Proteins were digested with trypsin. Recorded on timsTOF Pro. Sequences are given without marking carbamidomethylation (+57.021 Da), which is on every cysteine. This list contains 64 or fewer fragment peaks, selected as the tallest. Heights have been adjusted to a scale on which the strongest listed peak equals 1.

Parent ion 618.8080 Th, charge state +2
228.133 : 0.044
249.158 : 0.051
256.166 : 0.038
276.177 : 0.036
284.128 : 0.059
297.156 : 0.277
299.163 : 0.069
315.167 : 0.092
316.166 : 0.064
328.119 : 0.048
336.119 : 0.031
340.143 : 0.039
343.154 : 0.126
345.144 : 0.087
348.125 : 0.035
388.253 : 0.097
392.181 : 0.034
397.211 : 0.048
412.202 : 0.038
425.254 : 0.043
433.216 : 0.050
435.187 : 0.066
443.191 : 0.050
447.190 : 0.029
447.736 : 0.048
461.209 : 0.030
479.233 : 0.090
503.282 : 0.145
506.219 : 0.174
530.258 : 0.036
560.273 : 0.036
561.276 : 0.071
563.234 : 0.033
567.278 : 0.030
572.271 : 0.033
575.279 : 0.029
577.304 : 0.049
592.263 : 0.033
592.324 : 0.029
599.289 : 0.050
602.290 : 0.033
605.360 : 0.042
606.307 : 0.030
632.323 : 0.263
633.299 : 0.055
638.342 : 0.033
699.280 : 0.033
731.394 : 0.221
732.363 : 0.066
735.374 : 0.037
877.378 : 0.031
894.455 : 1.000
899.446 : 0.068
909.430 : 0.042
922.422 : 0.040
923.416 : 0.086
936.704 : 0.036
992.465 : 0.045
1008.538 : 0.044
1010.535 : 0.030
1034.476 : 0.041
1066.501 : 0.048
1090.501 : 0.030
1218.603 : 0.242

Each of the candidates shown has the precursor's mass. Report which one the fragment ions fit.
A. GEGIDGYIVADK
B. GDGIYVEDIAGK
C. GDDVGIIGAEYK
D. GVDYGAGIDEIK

B: GDGIYVEDIAGK. Count the b and y ions that match: 1 for A, 8 for B, 2 for C and 2 for D.

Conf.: 99%
Fragment matches: {"388.25": "y4", "392.18": "internal YVE", "447.74": "y8^2", "503.28": "y5", "506.22": "b5", "632.32": "y6", "731.39": "y7", "894.46": "y8", "1090.50": "b11"}